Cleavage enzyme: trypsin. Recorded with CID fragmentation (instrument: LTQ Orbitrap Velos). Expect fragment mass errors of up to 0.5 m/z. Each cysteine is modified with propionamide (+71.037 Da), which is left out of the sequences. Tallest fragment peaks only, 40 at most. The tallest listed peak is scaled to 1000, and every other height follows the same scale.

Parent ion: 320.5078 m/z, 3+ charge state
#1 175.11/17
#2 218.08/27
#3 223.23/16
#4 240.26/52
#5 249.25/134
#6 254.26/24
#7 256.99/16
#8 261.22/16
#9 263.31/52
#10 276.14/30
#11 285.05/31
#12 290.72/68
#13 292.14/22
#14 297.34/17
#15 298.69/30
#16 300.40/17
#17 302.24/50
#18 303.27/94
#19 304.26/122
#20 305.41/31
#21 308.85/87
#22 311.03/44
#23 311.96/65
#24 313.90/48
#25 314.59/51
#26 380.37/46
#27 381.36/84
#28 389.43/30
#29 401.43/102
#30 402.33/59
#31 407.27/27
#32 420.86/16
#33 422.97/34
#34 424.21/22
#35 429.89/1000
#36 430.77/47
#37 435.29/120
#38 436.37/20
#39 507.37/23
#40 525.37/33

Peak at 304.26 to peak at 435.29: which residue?
The gap equals 131.03 and corresponds to methionine (M), which has a residue mass of 131.04.

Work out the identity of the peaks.
304.26 → y2 +ER
435.29 → y3 +M
401.43 → y6 2+ +RPL
429.89 → y7 2+ +G
525.37 → b5
436.37 → y3 M+1

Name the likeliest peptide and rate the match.
TGRPLMER, probability 99%